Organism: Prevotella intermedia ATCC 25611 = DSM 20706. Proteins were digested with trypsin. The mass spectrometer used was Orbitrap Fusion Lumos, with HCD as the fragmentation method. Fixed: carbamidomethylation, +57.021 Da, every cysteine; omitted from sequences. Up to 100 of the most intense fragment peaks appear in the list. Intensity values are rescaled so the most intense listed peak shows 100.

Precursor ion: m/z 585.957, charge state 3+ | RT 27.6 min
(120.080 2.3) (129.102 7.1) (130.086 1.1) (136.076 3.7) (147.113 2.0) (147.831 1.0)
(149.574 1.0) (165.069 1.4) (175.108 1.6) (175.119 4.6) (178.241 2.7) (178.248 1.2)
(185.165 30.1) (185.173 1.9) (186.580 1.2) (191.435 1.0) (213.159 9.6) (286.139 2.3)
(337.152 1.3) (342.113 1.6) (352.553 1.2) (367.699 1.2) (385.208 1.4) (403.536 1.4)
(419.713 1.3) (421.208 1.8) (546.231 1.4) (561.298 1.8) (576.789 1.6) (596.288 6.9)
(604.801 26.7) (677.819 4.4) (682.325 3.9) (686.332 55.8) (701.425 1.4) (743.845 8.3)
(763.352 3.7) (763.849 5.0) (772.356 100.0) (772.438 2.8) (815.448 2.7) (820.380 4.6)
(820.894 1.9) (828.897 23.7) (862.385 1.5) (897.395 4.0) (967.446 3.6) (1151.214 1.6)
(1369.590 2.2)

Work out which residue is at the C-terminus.
Arginine, written R.

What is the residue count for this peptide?
Residue count: 15.

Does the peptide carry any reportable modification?
No, none to report.

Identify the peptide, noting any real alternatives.
VLGDYPCLRPHSGER, very high

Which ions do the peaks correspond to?
136.08 Y immonium
175.12 y1+
185.17 a2+
213.16 b2+
286.14 internal-LGD
385.21 b4+
419.71 y7++
596.29 y10-NH3++
604.80 y10++
677.82 y11-NH3++
682.33 y6+
686.33 y11++
743.85 y12++
763.35 y13-H2O++
763.85 y13-NH3++
772.36 y13++
820.38 y14-NH3++
828.90 y14++

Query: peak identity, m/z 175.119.
It is y1+ at m/z 175.119: the last residue (R), charge 1+.

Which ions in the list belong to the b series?
b2 and b4.